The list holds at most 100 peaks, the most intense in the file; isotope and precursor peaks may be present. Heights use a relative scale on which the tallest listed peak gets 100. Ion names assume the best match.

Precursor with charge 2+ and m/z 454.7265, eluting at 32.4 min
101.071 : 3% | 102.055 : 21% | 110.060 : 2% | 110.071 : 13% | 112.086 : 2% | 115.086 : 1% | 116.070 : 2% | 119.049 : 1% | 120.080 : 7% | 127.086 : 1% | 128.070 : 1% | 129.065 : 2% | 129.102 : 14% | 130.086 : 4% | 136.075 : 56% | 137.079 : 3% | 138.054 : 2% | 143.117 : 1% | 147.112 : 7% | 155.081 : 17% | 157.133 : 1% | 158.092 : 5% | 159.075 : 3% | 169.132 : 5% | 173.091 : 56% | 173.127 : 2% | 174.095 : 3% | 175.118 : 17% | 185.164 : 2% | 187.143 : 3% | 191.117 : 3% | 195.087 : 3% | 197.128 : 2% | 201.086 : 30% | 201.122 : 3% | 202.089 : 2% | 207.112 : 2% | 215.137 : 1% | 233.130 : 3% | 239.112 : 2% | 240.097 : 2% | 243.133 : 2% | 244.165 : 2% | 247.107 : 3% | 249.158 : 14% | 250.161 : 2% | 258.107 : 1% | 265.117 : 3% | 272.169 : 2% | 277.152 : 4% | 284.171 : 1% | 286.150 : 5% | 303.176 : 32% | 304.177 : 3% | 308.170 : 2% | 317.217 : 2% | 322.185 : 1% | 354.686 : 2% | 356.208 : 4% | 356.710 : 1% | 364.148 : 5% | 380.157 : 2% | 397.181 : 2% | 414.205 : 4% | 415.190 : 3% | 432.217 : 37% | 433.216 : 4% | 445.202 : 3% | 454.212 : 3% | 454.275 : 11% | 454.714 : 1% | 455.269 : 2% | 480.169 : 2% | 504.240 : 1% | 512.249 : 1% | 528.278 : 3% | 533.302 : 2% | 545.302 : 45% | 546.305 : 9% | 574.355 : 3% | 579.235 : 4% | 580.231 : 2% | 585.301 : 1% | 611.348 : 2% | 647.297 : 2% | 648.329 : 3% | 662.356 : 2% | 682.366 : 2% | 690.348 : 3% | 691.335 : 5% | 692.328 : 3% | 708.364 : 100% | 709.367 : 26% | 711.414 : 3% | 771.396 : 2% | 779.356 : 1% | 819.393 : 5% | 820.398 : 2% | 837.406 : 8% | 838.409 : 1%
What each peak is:
* 175.118 = y1 +R
* 303.176 = y2 +Q
* 432.217 = y3 +E
* 545.302 = y4 +L
* 708.364 = y5 +Y
* 354.686 = y5^2+
* 837.406 = y6 +E
* 201.086 = b2 +AE
* 364.148 = b3 +Y
* 158.092 = y1-17
* 286.150 = y2-17
* 414.205 = y3-18
* 415.190 = y3-17
* 528.278 = y4-17
* 690.348 = y5-18
* 691.335 = y5-17
* 819.393 = y6-18
* 173.091 = a2
* 215.137 = internal-LE-28
* 240.097 = internal-EQ-18
* 243.133 = internal-LE
* 249.158 = internal-YL-28
* 258.107 = internal-EQ
* 277.152 = internal-YL
* 101.071 = immonium Q
* 102.055 = immonium E
* 112.086 = immonium R-17
* 136.075 = immonium Y
* 137.079 = immonium Y isotope
* 174.095 = a2 isotope
* 202.089 = b2 isotope
* 250.161 = internal-YL-28 isotope
* 304.177 = y2 isotope
* 433.216 = y3 isotope
* 546.305 = y4 isotope
* 709.367 = y5 isotope
* 820.398 = y6-18 isotope
* 838.409 = y6 isotope
Best hit: AEYLEQR (99%)
Mass error: -1.6 ppm
Intensity explained: 74%
Source protein: Phage integrase (VC_0516, Q9KUK2)
Measured neutral mass: 907.438 Da
Residues whose order the peaks leave open: none

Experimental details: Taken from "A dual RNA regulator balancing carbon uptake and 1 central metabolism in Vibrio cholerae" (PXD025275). Sample from Vibrio cholerae O1 biovar El Tor str. N16961. Enzyme used for proteolysis: trypsin. The fragmentation method was HCD, and the measurements were made on Q Exactive Plus.